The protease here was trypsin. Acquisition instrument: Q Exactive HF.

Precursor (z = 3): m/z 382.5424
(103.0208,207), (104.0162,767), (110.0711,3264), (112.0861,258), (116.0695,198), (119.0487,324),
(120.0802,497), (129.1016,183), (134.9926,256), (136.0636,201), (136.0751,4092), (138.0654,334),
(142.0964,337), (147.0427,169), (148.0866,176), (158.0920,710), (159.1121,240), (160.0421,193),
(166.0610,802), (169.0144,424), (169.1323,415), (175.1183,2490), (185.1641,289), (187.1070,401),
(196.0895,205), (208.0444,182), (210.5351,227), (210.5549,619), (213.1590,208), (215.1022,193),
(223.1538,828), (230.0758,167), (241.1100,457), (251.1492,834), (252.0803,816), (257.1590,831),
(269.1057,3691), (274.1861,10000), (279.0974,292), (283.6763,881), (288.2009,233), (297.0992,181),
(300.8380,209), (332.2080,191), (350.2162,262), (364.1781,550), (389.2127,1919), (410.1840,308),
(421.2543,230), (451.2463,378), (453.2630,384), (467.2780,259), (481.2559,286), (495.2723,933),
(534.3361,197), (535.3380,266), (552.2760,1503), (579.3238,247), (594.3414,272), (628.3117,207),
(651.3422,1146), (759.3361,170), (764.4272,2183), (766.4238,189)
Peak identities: 175.1183: y1; 274.1861: y2; 389.2127: y3; 552.2760: y4; 651.3422: y5; 764.4272: y6; 451.2463: y7²⁺; 495.2723: b4; 594.3414: b5; 158.0920: y1-NH3; 257.1590: y2-NH3; 364.1781: b3-H2O; 467.2780: a4; 185.1641: int. LV-CO; 187.1070: int. DV-CO; 213.1590: int. LV; 215.1022: int. DV; 223.1538: int. HL-CO; 241.1100: int. MH-CO; 251.1492: int. HL; 269.1057: int. MH; 279.0974: int. YD; 350.2162: int. HLV; 481.2559: int. MHLV; 110.0711: imm(H); 112.0861: imm(R-NH3); 136.0751: imm(Y)
Match: LMHLVYDVR, near certain
Modifications: none | Chemical formula: C52H84N14O13S | Calculated monoisotopic mass: 1144.6063 Da | Error: -0.8 ppm | Cleavages seen: 7 of 8 | Neutral mass: 1144.605 Da